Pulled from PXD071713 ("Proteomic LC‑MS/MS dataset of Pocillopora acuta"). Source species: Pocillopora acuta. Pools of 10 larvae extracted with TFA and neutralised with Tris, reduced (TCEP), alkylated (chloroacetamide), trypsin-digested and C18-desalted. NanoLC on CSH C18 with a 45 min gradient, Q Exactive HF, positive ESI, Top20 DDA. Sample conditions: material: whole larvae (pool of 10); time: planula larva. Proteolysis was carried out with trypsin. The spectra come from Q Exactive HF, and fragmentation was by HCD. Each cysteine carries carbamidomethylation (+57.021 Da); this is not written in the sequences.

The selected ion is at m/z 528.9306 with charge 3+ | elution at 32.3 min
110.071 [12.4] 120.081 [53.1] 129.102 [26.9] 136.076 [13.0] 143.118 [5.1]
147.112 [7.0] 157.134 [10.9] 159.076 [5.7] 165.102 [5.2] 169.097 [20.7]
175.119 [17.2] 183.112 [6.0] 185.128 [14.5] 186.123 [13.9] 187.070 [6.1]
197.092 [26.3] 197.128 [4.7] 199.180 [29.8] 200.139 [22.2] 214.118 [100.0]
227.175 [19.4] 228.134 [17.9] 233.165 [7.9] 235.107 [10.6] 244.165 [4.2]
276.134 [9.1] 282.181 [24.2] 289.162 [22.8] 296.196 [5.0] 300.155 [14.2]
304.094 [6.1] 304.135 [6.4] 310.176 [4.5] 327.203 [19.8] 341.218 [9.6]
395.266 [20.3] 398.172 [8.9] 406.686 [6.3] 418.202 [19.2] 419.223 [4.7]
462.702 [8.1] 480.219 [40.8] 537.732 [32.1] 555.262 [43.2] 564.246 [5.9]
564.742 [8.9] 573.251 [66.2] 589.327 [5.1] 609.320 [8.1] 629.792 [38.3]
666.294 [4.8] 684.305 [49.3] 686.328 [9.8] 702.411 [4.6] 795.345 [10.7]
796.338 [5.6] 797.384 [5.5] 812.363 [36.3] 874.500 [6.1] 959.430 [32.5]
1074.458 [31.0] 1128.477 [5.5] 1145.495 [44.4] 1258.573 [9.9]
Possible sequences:
  VNLLADFQEHENR: confident, 99%
PTMs: none; Monoisotopic mass: 1583.7692 Da; Precursor mass error: +0.5 ppm; Explained intensity: 80%; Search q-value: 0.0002; Observed mass: 1583.770 Da; Residues the ladder does not order: V1-N2
Ion assignments:
- imm H, 110.07
- imm F, 120.08
- int. LA-CO, 157.13
- int. AD-CO, 159.08
- y1, 175.12
- int. LA, 185.13
- a2, 186.12
- int. AD, 187.07
- b2-NH3, 197.09
- int. LL-CO, 199.18
- int. NL-CO, 200.14
- b2, 214.12
- int. LL, 227.18
- int. NL, 228.13
- int. FQ, 276.13
- y2, 289.16
- int. LAD, 300.16
- b3-NH3, 310.18
- b3, 327.20
- int. NLL, 341.22
- y6-NH3^2, 398.17
- y6^2, 406.69
- y3, 418.20
- y7^2, 480.22
- y8^2, 537.73
- y4, 555.26
- y9-H2O^2, 564.25
- y9-NH3^2, 564.74
- y9^2, 573.25
- b6-NH3, 609.32
- y10^2, 629.79
- y5-H2O, 666.29
- y5, 684.31
- y6, 812.36
- y7, 959.43
- y8, 1074.46
- y9-NH3, 1128.48
- y9, 1145.50
- y10, 1258.57